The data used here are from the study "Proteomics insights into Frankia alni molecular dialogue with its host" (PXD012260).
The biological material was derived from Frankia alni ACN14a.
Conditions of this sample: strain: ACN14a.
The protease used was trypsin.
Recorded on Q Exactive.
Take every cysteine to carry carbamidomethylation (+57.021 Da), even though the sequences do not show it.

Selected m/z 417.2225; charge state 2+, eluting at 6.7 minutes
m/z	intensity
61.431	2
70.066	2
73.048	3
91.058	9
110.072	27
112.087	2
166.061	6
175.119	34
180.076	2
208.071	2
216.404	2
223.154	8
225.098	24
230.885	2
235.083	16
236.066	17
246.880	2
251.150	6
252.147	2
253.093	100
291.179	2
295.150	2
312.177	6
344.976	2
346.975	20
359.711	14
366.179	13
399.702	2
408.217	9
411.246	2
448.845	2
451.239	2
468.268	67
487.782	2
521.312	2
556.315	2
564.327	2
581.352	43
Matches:
- DHIGVHR, 99%
Mass error: +0.1 ppm; Bond coverage: 6 of 6; Protein match: assimilatory sulfite reductase (ferredoxin) (FRAAL1017, Q0RRY3); Protein positions: 340-346; Observed mass: 832.430 Da; Order not fixed by the main ion series: none
Assignments:
61.431	2	?
70.066	2	?
73.048	3	?
91.058	9	?
110.072	27	imm. H
112.087	2	imm. R-NH3
166.061	6	?
175.119	34	y1
180.076	2	?
208.071	2	?
216.404	2	?
223.154	8	internal-HI-CO
225.098	24	a2
230.885	2	?
235.083	16	b2-H2O
236.066	17	?
246.880	2	?
251.150	6	internal-HI
252.147	2	?
253.093	100	b2
291.179	2	y5 2+
295.150	2	y2-NH3
312.177	6	y2
344.976	2	?
346.975	20	?
359.711	14	y6 2+
366.179	13	b3
399.702	2	?
408.217	9	parent-H2O 2+
411.246	2	y3
448.845	2	?
451.239	2	y4-NH3
468.268	67	y4
487.782	2	?
521.312	2	?
556.315	2	?
564.327	2	y5-NH3
581.352	43	y5